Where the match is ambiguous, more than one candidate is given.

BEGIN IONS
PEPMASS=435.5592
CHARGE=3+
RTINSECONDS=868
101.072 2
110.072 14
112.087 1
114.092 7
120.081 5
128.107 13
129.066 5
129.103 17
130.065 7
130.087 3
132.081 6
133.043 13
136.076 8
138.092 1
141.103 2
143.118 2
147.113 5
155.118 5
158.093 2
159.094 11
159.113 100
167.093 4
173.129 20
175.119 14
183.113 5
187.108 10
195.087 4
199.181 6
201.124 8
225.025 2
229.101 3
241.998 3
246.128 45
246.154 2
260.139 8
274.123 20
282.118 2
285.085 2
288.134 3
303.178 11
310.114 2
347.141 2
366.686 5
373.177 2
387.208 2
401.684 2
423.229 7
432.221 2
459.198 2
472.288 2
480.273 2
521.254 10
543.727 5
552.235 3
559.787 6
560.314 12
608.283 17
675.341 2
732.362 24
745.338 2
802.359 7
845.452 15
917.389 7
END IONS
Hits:
  SVC(+57.02)LIGDKEQR [near certain, 99%]
Mods: carbamidomethylation on C3 | Molecular formula: C53H93N17O19S | Error: +0.3 ppm | Cleavages seen: 9 of 10 | Protein match: SWI/SNF-related matrix-associated actin-dependent regulator of chromatin subfamily A member 5 (SMARCA5, O60264) | Measured neutral mass: 1303.656 Da
Interpreted peaks: 175.119 -> y1, 303.178 -> y2, 432.221 -> y3, 560.314 -> y4, 675.341 -> y5, 732.362 -> y6, 366.686 -> y6^2, 845.452 -> y7, 423.229 -> y7^2, 559.787 -> y9^2, 187.108 -> b2, 347.141 -> b3, 158.093 -> y1-17, 159.113 -> a2, 387.208 -> internal C(+57.02)LI, 101.072 -> Q immonium, 112.087 -> R-17 immonium, 133.043 -> C(cam) immonium

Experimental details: The sample is from Homo sapiens. GFP-Trap pulldown from HEK293T lysates; SDS-PAGE short run, lanes cut into five bands, in-gel reduction, alkylation and trypsin digestion; nano-LC C18 30-min gradient on Q Exactive, top-10 DDA HCD. Experimental condition: strain: HEK293T; material: cell lysate; genotype: transient expression of GFP; treatment: GFP bait (control); medium: DMEM with 10% fetal bovine serum; extract: GFP-Trap pulldown. Cleavage enzyme: trypsin. The fragmentation method was HCD, and the measurements were made on Orbitrap Fusion Lumos.